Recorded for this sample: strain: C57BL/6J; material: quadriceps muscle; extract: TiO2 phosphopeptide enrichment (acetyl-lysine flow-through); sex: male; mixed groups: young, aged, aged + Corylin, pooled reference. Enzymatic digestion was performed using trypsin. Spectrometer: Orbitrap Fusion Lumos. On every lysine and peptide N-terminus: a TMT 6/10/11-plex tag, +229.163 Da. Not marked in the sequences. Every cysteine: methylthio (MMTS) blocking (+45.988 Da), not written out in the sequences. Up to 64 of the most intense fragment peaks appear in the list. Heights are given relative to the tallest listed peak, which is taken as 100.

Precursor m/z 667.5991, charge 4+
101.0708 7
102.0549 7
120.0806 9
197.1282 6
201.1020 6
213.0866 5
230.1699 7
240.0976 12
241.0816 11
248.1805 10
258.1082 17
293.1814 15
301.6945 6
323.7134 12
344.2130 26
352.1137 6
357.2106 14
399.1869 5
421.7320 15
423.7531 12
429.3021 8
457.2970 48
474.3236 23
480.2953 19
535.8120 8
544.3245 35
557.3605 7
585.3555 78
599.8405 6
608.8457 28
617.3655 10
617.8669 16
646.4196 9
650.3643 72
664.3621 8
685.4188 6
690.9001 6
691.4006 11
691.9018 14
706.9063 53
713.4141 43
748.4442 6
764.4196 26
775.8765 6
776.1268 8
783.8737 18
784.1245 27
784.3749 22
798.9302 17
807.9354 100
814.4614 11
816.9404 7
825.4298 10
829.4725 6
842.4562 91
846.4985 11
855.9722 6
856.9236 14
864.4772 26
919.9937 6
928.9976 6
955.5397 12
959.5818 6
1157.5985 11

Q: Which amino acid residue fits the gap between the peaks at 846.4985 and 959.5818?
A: The distance between the peaks is 113.0833, which fits the residue mass of leucine or isoleucine (L/I), 113.0841.

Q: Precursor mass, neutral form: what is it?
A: Using (m/z − 1.00728) × 4, the mass is 2666.367 Da.

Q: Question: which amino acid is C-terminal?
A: Arginine, i.e. R.

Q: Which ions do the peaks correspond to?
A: y4 at 646.42; y4++ at 323.71; y6 +AE at 846.50; y6++ at 423.75; y7 +I at 959.58; y7++ at 480.30; y8++ +Q at 544.32; y9++ +E at 608.85; y13++ at 856.92; b1 +N at 344.21; b2 +L at 457.30; b3 +Q at 585.36; b4 +Q at 713.41; b5 +E at 842.46; b6 +I at 955.54; b8 +SD at 1157.60; y6-NH3 at 829.47; y8-NH3++ at 535.81; y9-H2O++ at 599.84; y10-H3PO4++ at 650.36; y11-H3PO4++ at 706.91; y12-H3PO4++ at 764.42; y13-H3PO4++ at 807.94; y14-H3PO4++ at 864.48; y15-H3PO4++ at 929.00; b5-NH3 at 825.43; a2 at 429.30; a3 at 557.36; a4 at 685.42; a5 at 814.46; internal QE-H2O at 240.10; internal QE at 258.11; imm. Q at 101.07; imm. E at 102.05; cleaved tag at 230.17

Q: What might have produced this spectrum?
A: NLQQEISDLT(+79.97)EQIAEGGKR 99%

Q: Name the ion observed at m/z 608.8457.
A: Peak m/z 608.8457 -> y9++: the last 9 residues (EQIAEGGKR), charge 2+.

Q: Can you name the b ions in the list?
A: b1, b2, b3, b4, b5, b6 and b8.

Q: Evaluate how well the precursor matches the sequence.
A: Expected m/z 667.5993; deviation -0.3 ppm.